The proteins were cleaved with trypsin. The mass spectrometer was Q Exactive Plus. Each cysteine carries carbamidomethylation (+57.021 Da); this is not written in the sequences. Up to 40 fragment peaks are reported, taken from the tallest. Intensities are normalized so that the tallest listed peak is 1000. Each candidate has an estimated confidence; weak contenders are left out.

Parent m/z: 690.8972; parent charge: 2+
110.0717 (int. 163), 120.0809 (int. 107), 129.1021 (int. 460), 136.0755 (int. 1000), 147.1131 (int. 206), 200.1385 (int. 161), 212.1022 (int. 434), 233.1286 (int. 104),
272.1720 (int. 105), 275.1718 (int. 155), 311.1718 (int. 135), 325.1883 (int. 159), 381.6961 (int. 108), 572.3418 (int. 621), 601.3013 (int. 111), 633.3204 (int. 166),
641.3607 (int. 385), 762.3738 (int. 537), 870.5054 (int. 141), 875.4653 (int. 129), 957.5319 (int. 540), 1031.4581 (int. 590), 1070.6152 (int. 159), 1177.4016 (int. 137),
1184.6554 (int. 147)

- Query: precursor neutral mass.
  Mass (neutral) 1379.780 Da, computed as (m/z − 1.00728) × 2.

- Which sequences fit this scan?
  VPNISANIPTVQK - 0.99

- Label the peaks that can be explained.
  129.1021 y(1)-H2O, 147.1131 y(1), 275.1718 y(2), 311.1718 b(3), 325.1883 PNI internal, 572.3418 y(5), 641.3607 y(12)^2, 870.5054 y(8), 957.5319 y(9), 1070.6152 y(10), 1184.6554 y(11)

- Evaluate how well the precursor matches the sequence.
  The theoretical value, m/z 690.8959, yields a relative error of +1.9 ppm.